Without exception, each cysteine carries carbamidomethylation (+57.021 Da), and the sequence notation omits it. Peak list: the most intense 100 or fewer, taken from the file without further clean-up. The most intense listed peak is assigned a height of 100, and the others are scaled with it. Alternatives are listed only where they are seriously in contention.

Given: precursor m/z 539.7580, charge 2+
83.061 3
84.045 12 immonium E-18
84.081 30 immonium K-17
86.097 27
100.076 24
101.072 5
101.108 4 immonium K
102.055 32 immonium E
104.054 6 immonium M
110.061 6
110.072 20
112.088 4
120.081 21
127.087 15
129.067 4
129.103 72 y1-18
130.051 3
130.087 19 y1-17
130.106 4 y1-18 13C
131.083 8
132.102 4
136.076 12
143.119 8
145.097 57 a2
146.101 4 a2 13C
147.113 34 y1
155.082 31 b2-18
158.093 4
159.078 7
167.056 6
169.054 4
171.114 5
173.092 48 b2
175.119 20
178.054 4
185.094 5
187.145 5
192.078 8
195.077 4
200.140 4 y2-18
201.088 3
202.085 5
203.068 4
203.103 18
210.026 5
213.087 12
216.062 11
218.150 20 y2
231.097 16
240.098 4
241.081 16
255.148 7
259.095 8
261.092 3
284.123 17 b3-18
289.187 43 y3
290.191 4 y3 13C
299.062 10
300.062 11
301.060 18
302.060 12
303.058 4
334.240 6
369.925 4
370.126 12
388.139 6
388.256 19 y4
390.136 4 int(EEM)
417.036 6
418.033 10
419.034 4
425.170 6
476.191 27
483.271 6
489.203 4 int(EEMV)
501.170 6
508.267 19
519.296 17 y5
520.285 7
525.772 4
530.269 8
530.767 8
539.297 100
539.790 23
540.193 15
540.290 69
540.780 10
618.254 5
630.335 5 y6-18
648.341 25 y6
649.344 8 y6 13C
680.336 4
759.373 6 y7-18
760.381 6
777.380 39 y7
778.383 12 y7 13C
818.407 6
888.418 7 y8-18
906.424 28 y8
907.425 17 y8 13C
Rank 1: ATEEEMVAAK
P(correct): 0.99
Mods: none
Share of listed intensity explained: 45%
Neutral mass: 1077.501 Da
Residues whose order the peaks leave open: A1-T2

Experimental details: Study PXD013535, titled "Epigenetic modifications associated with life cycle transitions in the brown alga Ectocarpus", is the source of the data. Species of origin: Ectocarpus siliculosus. The sample: strain: Ec32; material: histones from isolated nuclei; extract: acid-extracted histones, SDS-PAGE gel band, protease digest. Digestion protease: trypsin. MS instrument: Q Exactive HF-X | fragmentation: HCD.